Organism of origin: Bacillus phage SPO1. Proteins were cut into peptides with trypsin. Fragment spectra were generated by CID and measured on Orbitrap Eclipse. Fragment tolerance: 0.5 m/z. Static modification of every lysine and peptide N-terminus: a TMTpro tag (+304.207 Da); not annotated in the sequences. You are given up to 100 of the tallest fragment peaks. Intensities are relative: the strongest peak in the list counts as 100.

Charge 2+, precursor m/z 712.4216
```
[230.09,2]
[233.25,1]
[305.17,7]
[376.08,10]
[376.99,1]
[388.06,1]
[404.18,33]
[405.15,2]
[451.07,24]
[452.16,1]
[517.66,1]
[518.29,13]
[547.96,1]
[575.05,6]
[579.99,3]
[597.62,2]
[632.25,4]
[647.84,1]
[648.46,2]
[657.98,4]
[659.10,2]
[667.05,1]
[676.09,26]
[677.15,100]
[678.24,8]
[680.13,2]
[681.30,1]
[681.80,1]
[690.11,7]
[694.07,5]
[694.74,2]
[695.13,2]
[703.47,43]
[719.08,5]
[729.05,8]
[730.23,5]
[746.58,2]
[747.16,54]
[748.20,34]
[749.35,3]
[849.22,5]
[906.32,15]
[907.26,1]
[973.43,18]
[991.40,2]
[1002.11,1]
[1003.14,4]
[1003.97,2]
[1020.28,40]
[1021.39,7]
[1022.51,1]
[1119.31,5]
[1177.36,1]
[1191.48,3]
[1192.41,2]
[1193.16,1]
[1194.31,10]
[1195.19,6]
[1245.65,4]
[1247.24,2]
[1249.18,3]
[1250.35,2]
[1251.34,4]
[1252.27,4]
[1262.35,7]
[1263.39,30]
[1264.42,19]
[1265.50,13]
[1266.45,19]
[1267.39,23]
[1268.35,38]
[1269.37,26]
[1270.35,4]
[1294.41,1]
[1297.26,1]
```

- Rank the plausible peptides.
  VNGTAPEK - secure

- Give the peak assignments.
  a1 376.08; b1 404.18; b1 isotope 405.15; y1 451.07; y1 isotope 452.16; b2 518.29; b3 575.05; y2 579.99; b4 676.09; y3 677.15; y3 isotope 678.24; p-H2O^2 703.47; b5-H2O 729.05; b5 747.16; y4 748.20; y4 isotope 749.35; y5 849.22; y6 906.32; y6 isotope 907.26; b7 973.43; y7 1020.28; y7 isotope 1021.39

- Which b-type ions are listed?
  b1, b2, b3, b4, b5 and b7.